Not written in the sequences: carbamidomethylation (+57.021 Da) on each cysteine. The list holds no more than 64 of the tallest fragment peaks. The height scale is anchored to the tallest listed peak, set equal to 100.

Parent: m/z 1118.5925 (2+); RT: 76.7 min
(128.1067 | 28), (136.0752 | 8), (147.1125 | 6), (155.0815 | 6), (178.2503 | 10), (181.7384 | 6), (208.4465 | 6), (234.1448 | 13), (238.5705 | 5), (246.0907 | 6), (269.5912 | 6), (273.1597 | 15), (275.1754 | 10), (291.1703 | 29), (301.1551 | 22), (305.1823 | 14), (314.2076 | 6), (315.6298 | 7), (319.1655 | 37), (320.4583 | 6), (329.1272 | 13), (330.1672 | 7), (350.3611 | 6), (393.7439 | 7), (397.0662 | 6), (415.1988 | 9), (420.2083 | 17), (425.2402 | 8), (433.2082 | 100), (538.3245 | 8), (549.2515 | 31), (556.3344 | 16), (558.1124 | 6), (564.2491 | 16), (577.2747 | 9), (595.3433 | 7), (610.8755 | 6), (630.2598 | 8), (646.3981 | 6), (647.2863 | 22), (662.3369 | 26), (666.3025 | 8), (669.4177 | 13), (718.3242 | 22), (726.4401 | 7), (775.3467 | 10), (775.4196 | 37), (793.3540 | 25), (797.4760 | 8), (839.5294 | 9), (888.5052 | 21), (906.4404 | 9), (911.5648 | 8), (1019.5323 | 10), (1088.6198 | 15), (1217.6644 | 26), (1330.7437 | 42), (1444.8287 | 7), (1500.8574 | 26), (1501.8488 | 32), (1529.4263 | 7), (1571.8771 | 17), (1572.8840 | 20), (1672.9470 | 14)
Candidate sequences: {"(+42.01)-LYNMTAGIIESLLLIEDASK": "tentative", "(+42.01)-LYNMTAGIIESLLLLEDASK": "tentative"}
Peak identities (first sequence):
147.11	y1
234.14	y2
305.18	y3
420.21	y4
549.25	y5
662.34	y6
775.42	y7
888.51	y8
1088.62	y10
1217.66	y11
1330.74	y12
1500.86	y14
1571.88	y15
1672.95	y16
319.17	b2
433.21	b3
564.25	b4
793.35	b7
906.44	b8
1019.53	b9
301.16	b2-H2O
415.20	b3-H2O
647.29	b5-H2O
718.32	b6-H2O
775.35	b7-H2O
128.11	a1
291.17	a2
246.09	int. NM
314.21	int. SLL
330.17	int. IES
136.08	imm. Y
1501.85	y14 13C
1572.88	y15 13C

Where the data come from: The material is from Prevotella intermedia ATCC 25611 = DSM 20706. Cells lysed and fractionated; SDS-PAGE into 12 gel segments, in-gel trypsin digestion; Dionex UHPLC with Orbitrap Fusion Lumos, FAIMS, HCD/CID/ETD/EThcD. Protease: trypsin. The peptides were measured on Orbitrap Fusion Lumos.